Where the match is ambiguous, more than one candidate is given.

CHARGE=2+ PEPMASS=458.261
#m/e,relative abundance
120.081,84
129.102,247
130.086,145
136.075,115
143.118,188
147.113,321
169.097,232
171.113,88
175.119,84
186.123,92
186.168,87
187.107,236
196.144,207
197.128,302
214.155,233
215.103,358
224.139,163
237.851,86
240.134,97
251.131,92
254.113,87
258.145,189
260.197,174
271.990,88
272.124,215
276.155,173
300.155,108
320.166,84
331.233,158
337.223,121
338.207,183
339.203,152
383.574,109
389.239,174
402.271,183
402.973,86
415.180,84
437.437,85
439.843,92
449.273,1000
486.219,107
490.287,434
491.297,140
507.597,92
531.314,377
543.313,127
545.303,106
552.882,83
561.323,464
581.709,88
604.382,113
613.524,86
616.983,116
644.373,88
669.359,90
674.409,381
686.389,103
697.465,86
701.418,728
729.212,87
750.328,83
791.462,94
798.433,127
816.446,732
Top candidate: VDGIEAALK [99%]
Elemental formula: C40H70N10O14 | Theoretical neutral mass: 914.5073 Da | Share of listed intensity explained: 36% | Backbone bonds with an ion: 8 of 8 | Source protein: protein-serine/threonine phosphatase (CHLRE_02g141250v5, A0A2K3E435) | Residues: 215-223 | Protein's organism: Chlamydomonas reinhardtii | Precursor neutral mass: 914.507 Da | Order not fixed by the main ion series: none
Fragment annotation:
129.102  y1-H2O
130.086  y1-NH3
147.113  y1
187.107  a2
215.103  b2
254.113  b3-H2O
260.197  y2
272.124  b3
300.155  int(GIE)
331.233  y3
402.271  y4
415.180  int(DGIE)
531.314  y5
701.418  y7
798.433  y8-H2O
816.446  y8
Further peaks fit a co-eluting peptide: QLLATIEK, charge 2, m/z 458.28; its peaks: y2 276.155, y3 389.239, y4 490.287, y5 561.323, y6 674.409

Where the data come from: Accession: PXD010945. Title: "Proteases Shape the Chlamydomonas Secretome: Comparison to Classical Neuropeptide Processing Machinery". The sample was sourced from Chlamydomonas reinhardtii. Sample details: material: soluble secretome of mating gametes; extract: SDS-PAGE gel slice, tryptic digest. Enzyme used for proteolysis: trypsin. Instrument | Orbitrap Fusion.